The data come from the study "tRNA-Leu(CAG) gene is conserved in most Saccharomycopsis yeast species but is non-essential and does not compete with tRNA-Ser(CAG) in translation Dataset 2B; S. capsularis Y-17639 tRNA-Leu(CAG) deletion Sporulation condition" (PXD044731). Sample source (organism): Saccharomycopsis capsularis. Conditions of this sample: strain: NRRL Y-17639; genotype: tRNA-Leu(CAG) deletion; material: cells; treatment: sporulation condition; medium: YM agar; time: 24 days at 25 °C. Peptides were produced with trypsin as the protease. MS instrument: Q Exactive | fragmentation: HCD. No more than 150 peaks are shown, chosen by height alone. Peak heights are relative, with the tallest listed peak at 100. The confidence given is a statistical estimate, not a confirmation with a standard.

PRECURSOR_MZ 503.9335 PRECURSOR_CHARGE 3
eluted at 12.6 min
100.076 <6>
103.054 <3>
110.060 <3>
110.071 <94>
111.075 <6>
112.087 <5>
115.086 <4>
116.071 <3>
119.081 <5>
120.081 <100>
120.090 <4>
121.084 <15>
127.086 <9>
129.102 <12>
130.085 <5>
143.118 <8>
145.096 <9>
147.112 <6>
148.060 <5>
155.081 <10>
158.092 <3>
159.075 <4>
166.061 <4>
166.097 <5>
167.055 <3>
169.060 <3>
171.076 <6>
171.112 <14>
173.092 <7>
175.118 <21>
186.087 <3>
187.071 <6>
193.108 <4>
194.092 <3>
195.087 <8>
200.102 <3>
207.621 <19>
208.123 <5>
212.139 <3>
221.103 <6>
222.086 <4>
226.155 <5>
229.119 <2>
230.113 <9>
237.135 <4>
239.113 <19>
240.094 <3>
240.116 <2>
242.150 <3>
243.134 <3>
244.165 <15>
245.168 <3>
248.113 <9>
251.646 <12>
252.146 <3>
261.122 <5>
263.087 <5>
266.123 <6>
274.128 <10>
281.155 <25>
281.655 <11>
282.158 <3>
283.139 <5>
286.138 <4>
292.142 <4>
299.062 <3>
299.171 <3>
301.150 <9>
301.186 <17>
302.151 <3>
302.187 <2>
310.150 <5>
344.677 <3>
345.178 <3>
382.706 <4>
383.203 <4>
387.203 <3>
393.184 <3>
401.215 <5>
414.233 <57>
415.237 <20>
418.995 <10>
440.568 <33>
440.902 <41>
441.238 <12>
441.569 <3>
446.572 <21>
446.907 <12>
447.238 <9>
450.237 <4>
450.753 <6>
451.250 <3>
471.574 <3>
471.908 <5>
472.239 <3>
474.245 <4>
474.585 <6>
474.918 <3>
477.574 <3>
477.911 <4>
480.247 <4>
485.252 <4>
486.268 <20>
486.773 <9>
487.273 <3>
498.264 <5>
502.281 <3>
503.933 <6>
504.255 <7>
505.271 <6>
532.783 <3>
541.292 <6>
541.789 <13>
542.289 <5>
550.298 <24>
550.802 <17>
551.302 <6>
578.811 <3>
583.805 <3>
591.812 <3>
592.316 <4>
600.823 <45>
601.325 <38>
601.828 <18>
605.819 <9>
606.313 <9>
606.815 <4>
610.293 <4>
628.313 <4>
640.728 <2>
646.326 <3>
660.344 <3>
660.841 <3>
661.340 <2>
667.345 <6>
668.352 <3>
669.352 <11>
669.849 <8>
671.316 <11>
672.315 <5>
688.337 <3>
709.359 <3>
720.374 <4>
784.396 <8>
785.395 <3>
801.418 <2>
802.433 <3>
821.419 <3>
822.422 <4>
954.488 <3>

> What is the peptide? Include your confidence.
1. ATHTQAVLGENGRR: 0.99

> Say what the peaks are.
imm. H 110.071
imm. H M+1 111.075
imm. R-NH3 112.087
a2 145.096
b2-H2O 155.081
y1-NH3 158.092
b2 173.092
y1 175.118
y4-NH3^2 243.134
y4^2 251.646
y4^2 M+1 252.146
b5-H2O^2 261.122
int(TQA-H2O) 283.139
b3-H2O 292.142
int(QAV) 299.171
int(TQA) 301.150
int(TQA) M+1 302.151
b3 310.150
y6^2 344.677
y6^2 M+1 345.178
b4-H2O 393.184
y7^2 401.215
y12^3 446.572
y12^3 M+1 446.907
y12^3 M+2 447.238
y8^2 450.753
y8^2 M+1 451.250
y4-NH3 485.252
y9^2 486.268
y9^2 M+1 486.773
y9^2 M+2 487.273
y4 502.281
prec^3 503.933
y10-H2O^2 541.292
y10-NH3^2 541.789
y10-NH3^2 M+1 542.289
y10^2 550.298
y10^2 M+1 550.802
y10^2 M+2 551.302
y11-H2O^2 591.812
y11-NH3^2 592.316
y11^2 600.823
y11^2 M+1 601.325
y11^2 M+2 601.828
b6 610.293
y12-H2O^2 660.344
y12-NH3^2 660.841
y12-NH3^2 M+1 661.340
y12^2 669.352
y12^2 M+1 669.849
y6-NH3 671.316
y6-NH3 M+1 672.315
y6 688.337
b7 709.359
y7-NH3 784.396
y7-NH3 M+1 785.395